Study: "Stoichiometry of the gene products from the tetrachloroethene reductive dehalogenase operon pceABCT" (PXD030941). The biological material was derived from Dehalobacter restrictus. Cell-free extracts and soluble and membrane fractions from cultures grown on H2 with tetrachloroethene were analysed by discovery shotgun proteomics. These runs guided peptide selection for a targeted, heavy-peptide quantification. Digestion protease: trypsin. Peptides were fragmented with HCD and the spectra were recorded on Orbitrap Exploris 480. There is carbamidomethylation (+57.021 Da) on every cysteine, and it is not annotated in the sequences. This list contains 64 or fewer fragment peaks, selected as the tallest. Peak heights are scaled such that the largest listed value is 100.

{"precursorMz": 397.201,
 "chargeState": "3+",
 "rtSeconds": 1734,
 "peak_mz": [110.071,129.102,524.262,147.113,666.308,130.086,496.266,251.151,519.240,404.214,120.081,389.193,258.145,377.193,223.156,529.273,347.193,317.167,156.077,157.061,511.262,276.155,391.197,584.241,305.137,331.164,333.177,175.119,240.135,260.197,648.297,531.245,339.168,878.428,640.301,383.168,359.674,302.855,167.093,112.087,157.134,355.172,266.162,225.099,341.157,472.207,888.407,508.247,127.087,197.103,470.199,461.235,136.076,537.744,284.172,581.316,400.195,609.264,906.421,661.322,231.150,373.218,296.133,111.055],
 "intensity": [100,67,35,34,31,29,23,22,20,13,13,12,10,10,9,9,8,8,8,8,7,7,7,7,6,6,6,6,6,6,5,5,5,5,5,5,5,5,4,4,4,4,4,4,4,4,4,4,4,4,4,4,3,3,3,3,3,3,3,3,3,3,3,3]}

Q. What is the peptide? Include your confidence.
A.
1. RYGFHGTSHK 99%

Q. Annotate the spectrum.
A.
Imm-H	110.071
Imm-R-NH3	112.087
Imm-F	120.081
y1-H2O	129.102
y1-NH3	130.086
Imm-Y	136.076
y1	147.113
int SH-CO	197.103
int SH	225.099
y2-H2O	266.162
y2	284.172
int HGT	296.133
b5 2+	331.164
b6 2+	359.674
b3	377.193
int HGTS	383.168
precursor-H2O 3+	391.197
a4	496.266
y5-H2O	511.262
b4	524.262
y5	529.273
b5	661.322
a8	878.428
b8-H2O	888.407
b8	906.421

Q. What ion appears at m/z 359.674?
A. The ion b6 2+ gives the peak at m/z 359.674; it corresponds to the first 6 residues (RYGFHG), charge 2+.

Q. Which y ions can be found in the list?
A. y1, y2 and y5.

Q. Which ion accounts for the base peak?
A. That peak, m/z 110.071, is Imm-H: the immonium ion of histidine.

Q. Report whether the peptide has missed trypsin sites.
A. 1; cleavage was missed after R1.